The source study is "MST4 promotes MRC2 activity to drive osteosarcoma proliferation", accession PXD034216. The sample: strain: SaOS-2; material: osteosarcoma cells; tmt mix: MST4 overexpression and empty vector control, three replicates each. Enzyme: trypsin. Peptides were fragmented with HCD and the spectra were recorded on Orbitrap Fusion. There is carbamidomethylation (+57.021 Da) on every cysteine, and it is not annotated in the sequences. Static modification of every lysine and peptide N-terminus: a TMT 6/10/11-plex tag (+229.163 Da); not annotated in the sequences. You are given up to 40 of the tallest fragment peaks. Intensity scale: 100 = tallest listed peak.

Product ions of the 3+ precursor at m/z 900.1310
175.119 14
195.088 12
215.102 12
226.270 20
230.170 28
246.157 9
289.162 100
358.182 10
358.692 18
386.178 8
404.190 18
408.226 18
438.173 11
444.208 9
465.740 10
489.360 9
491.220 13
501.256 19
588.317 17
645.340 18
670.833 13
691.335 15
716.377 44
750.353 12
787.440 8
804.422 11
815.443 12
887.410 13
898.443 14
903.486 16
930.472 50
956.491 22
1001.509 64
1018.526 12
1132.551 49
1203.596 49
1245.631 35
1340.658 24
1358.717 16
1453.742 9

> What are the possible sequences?
GTAEGAVDAMLLHGQDVITVSN(deam)GGR 90%

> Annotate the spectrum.
| m/z | ion |
|---|---|
| 175.119 | y1 |
| 195.088 | internal HG |
| 215.102 | internal VD |
| 230.170 | whole tag |
| 289.162 | y3 |
| 386.178 | y4-H2O |
| 404.190 | y4 |
| 438.173 | internal HGQD |
| 491.220 | y5 |
| 588.317 | b4 |
| 645.340 | b5 |
| 670.833 | y13^2 |
| 691.335 | y7 |
| 716.377 | b6 |
| 804.422 | y8 |
| 815.443 | b7 |
| 898.443 | b16^2 |
| 903.486 | y9 |
| 930.472 | b8 |
| 1001.509 | b9 |
| 1018.526 | y10 |
| 1132.551 | b10 |
| 1203.596 | y12 |
| 1245.631 | b11 |
| 1340.658 | y13 |
| 1358.717 | b12 |
| 1453.742 | y14 |

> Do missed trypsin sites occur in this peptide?
None.